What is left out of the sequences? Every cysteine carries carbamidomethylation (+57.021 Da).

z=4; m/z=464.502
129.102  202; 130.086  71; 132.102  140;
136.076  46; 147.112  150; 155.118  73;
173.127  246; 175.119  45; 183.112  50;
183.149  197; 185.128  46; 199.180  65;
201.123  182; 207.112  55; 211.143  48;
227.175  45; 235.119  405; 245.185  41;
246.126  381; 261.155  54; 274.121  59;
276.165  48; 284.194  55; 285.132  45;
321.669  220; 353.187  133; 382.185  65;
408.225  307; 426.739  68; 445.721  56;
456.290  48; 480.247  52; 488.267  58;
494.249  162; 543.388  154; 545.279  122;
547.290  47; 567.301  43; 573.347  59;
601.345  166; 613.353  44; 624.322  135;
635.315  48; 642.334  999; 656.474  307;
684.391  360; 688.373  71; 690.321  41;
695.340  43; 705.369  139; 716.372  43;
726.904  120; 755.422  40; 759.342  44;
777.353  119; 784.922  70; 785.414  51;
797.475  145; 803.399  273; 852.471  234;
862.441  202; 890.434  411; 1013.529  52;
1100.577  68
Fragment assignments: 147.112 -> y1 | 261.155 -> y2 | 408.225 -> y3 | 545.279 -> y4 | 642.334 -> y5 | 321.669 -> y5++ | 755.422 -> y6 | 852.471 -> y7 | 426.739 -> y7++ | 726.904 -> y12++ | 201.123 -> b2 | 803.399 -> b7 | 890.434 -> b8 | 445.721 -> b8++ | 1100.577 -> b10 | 129.102 -> y1-H2O | 130.086 -> y1-NH3 | 862.441 -> y15-H2O++ | 183.112 -> b2-H2O | 173.127 -> a2 | 183.149 -> LP-CO internal | 211.143 -> LP internal | 235.119 -> PH internal | 285.132 -> HF internal | 382.185 -> PHF internal
Sequence: LSSDFRPSLPLPHFNK
Reliability: confident, 99%
Chemical formula: C86H131N23O23
Calculated monoisotopic mass: 1853.9788 Da
Bond coverage: 11 of 15
Species: Homo sapiens

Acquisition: Taxonomy: Homo sapiens. The sample: strain: K562; treatment: none (nuclear proteome); extract: nuclear extract, FASP digest; method: label-free, SAX fractionation; fraction: SAX pH 8. MS/MS fragmentation: HCD.